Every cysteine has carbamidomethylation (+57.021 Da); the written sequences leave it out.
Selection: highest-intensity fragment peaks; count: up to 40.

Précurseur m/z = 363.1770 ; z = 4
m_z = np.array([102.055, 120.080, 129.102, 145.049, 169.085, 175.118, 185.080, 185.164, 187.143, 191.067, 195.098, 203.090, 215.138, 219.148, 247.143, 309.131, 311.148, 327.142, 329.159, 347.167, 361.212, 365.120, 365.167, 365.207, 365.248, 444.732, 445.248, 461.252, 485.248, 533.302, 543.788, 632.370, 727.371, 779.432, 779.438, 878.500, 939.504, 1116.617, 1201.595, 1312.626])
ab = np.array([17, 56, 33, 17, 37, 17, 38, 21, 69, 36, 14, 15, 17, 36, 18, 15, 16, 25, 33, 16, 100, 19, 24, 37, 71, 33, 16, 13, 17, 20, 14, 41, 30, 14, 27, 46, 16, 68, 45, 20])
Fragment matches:
120.08	immonium F
129.10	y1-18
461.25	y7-18^2+
543.79	y8^2+
939.50	y7
1201.60	y9
Candidates:
#1 M[Oxidation]TDFDRFKVM[Oxidation]K (very likely, 90%)
Modifications: oxidation on M1 and oxidation on M10; Molecular formula: C63H100N16O19S2; Monoisotopic mass: 1448.6792 Da; Error: -0.2 ppm; Share of listed intensity explained: 15%; Cleavages seen: 3 of 10; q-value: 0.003

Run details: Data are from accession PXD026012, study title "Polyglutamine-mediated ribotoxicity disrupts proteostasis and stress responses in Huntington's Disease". Species listed for the study: Homo sapiens and Mus musculus. Experimental condition: method: HCD, Orbitrap MS/MS peak list (MaxQuant). Digestion: trypsin. Fragments with a clear isotope pattern were recalculated as singly charged ions.